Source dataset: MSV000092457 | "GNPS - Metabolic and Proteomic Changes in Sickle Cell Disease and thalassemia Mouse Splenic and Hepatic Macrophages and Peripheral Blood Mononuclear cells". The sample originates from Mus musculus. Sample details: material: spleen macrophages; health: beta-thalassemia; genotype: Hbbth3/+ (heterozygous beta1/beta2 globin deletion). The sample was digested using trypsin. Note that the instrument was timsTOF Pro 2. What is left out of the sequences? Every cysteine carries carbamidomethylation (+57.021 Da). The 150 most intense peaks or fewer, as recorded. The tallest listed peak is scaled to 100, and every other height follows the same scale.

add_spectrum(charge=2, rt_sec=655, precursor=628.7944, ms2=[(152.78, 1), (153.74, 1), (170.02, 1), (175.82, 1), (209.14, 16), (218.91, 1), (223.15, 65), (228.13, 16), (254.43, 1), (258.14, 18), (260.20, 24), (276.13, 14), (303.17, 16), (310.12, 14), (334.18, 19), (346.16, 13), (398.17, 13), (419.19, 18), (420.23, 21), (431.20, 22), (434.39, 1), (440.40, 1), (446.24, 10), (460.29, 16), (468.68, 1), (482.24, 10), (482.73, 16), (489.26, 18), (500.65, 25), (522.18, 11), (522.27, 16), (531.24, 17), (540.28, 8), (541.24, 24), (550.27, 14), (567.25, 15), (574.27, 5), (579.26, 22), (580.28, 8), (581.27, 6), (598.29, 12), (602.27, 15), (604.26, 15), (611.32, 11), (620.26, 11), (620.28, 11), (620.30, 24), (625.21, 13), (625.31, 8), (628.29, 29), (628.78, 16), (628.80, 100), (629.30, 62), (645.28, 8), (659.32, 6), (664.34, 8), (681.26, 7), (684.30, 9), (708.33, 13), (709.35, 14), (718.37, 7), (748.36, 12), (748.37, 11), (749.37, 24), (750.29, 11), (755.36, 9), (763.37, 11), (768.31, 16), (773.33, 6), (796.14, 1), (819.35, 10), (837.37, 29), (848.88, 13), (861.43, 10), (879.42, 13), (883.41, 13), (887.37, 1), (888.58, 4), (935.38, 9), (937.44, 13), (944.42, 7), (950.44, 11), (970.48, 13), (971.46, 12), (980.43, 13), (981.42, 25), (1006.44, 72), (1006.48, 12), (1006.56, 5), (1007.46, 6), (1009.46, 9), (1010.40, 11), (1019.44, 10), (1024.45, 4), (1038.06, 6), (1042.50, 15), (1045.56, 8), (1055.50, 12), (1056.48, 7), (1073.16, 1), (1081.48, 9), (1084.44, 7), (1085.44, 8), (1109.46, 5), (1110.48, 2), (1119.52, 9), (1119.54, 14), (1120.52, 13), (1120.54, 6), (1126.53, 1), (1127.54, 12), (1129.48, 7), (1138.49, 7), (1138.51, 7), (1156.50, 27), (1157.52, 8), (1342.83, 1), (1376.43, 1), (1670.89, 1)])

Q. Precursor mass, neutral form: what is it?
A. Subtract 1.00728 from the m/z and multiply the result by 2: 1255.574 Da.

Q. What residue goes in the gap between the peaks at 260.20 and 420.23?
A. gap=160.03; residue=cysteine (C) with carbamidomethylation; residue mass=160.03

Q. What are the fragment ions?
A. 223.15 a2, 260.20 y2, 419.19 b7^2, 420.23 y3, 580.28 b5, 620.28 precursor-NH3^2, 628.80 precursor^2, 629.30 precursor^2+i, 659.32 y5-H2O, 708.33 b6, 748.36 y6, 819.35 b7-H2O, 837.37 b7, 1006.44 y8, 1110.48 b9, 1119.54 y9, 1120.54 y9+i

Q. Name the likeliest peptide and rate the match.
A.
1. HLEEAQECLK	secure, 99%

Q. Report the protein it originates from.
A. Centromere/kinetochore protein zw10 homolog (Zw10, O54692), residues 137 to 146.

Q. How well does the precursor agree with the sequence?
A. theoretical_mz=628.8006; error=-9.9 ppm.